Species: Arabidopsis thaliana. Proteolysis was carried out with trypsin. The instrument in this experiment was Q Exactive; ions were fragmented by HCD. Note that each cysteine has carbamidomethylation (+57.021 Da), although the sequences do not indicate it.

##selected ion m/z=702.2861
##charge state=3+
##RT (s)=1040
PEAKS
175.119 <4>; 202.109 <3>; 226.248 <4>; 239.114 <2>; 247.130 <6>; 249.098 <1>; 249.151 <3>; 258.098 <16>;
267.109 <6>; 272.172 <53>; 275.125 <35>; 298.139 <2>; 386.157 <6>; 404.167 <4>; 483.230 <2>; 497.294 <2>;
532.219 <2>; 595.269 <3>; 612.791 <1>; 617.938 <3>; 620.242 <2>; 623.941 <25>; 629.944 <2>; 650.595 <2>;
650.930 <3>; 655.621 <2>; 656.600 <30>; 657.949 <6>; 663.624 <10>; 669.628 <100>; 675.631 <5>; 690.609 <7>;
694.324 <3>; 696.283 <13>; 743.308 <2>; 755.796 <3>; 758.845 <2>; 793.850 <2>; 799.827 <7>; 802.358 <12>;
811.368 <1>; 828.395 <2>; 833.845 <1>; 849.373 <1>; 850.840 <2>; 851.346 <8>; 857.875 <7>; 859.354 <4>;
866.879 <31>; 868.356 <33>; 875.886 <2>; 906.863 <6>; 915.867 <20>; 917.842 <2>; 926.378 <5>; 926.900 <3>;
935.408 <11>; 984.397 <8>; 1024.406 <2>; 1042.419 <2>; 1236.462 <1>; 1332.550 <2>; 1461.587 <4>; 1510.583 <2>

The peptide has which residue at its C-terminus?
Arginine (R).

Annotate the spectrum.
* 175.119 = y1
* 272.172 = y2
* 595.269 = y4
* 298.139 = y4^2+
* 926.378 = y7
* 532.219 = y8^2+
* 743.308 = y12^2+
* 851.346 = y14^2+
* 915.867 = y15^2+
* 984.397 = y16^2+
* 656.600 = y16^3+
* 275.125 = b2
* 404.167 = b3
* 620.242 = b5
* 1042.419 = b9
* 1510.583 = b13
* 755.796 = b13^2+
* 833.845 = b14^2+
* 497.294 = y4-98
* 249.151 = y4-98^2+
* 828.395 = y7-98
* 483.230 = y8-98^2+
* 612.791 = y11-98^2+
* 694.324 = y12-98^2+
* 758.845 = y13-98^2+
* 802.358 = y14-98^2+
* 866.879 = y15-98^2+
* 906.863 = y15-18^2+
* 935.408 = y16-98^2+
* 386.157 = b3-18
* 1024.406 = b9-18
* 868.356 = b15-98^2+
* 247.130 = a2
* 669.628 = p-98^3+
* 696.283 = p-18^3+
* 239.114 = internal-TH
* 249.098 = internal-HE-18
* 267.109 = internal-HE

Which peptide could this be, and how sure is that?
1. HHESEYGTTHSEDRS[Phospho]PR - near certain, 99%